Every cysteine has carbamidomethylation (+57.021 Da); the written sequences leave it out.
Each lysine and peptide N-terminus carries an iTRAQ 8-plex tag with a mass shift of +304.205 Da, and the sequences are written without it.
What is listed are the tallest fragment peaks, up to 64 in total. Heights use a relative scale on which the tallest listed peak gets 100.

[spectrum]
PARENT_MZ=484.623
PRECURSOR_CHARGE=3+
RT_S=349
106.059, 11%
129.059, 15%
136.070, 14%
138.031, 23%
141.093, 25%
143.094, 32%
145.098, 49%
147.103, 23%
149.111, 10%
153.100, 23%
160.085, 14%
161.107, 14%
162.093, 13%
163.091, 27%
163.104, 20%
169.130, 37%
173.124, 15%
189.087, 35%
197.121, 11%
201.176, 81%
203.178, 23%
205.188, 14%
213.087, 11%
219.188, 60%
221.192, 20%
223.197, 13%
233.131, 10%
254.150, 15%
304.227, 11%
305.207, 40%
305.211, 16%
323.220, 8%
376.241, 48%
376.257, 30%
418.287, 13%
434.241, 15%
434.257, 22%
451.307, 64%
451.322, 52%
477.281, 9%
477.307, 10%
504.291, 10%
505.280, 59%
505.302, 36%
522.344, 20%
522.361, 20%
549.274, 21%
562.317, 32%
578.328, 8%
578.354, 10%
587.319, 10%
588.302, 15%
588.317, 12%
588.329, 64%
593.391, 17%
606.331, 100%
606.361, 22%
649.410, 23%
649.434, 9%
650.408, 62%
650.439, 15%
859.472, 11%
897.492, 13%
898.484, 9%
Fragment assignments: y1 +K = 451.322 | y2 +A = 522.361 | y3 +A = 593.391 | y4 +G = 650.408 | b2 +AE = 505.302 | b3 +T = 606.331 | b6 +PVG = 859.472 | b3-18 = 588.329 | a3 = 578.354 | int PVG = 254.150 | whole tag = 305.211
Best match: AETPVGAAK
Reliability: near certain, 99%
Mods: only the fixed ones
Chemical formula: C50[13C]14H110N16[15N]2O19
Calculated mass: 1450.8605 Da

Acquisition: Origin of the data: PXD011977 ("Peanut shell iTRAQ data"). This sample is of Arachis hypogaea origin. The sample: run type: fraction series; material: shell; extract: high-pH reversed-phase peptide fraction; itraq channels: mixed treatment conditions. The digesting enzyme was trypsin. The peptides were measured on TripleTOF 5600.